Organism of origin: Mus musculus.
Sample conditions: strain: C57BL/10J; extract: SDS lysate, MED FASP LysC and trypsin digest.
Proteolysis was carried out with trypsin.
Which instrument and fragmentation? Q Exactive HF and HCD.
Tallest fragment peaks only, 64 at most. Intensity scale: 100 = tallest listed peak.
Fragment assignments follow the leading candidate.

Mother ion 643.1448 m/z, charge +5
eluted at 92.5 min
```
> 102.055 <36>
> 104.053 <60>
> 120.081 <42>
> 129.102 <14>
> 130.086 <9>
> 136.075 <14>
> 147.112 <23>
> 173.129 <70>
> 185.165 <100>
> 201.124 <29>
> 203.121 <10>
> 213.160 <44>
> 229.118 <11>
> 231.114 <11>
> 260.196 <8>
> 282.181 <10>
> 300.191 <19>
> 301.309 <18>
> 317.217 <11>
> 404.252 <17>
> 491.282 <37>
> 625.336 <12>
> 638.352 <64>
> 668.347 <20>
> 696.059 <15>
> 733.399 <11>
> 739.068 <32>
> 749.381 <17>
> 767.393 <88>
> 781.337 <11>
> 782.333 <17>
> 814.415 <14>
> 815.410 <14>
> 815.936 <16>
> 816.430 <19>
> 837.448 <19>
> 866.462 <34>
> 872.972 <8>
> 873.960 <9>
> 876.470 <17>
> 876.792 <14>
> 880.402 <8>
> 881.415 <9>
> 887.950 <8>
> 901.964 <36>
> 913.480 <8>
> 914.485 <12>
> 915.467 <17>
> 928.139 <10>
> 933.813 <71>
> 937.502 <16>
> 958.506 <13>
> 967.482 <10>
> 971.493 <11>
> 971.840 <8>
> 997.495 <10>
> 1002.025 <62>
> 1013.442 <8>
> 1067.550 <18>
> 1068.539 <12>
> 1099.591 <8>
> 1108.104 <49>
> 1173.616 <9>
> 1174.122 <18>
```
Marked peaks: 147.112 (y1 +K), 260.196 (y2 +L), 317.217 (y3 +G), 404.252 (y4 +S), 491.282 (y5 +S), 638.352 (y6 +F), 767.393 (y7 +E), 866.462 (y8 +V), 997.495 (y9 +M), 876.470 (y24³⁺), 933.813 (y26³⁺ +GD), 971.493 (y27³⁺ +I), 213.160 (b2 +VL), 300.191 (b3 +S), 696.059 (b20³⁺), 1108.104 (b21²⁺ +E), 739.068 (b21³⁺), 1173.616 (b22²⁺ +M), 129.102 (y1-H2O), 130.086 (y1-NH3), 749.381 (y7-H2O), 282.181 (b3-H2O), 1099.591 (b21-NH3²⁺), 185.165 (a2), 173.129 (internal-LS-CO), 201.124 (internal-LS), 203.121 (internal-MV-CO), 229.118 (internal-VE), 231.114 (internal-MV), 102.055 (immonium E), 104.053 (immonium M), 120.081 (immonium F), 1174.122 (b22²⁺ M+1)
Possible identities:
1. VLSIGDGIARVHGLRNVQAEEMVEFSSGLK | 0.90
Molecular formula: C139H231N41O44S
Theoretical neutral mass: 3210.6819 Da
Precursor error: +1.8 ppm
Bond coverage: 14 of 29
Source protein: ATP synthase F(1) complex subunit alpha, mitochondrial (Atp5f1a, Q03265)
Position in protein: 74-103
Organism: Mus musculus
Residues the ladder does not order: V1-L2, G5-D6, G7-E20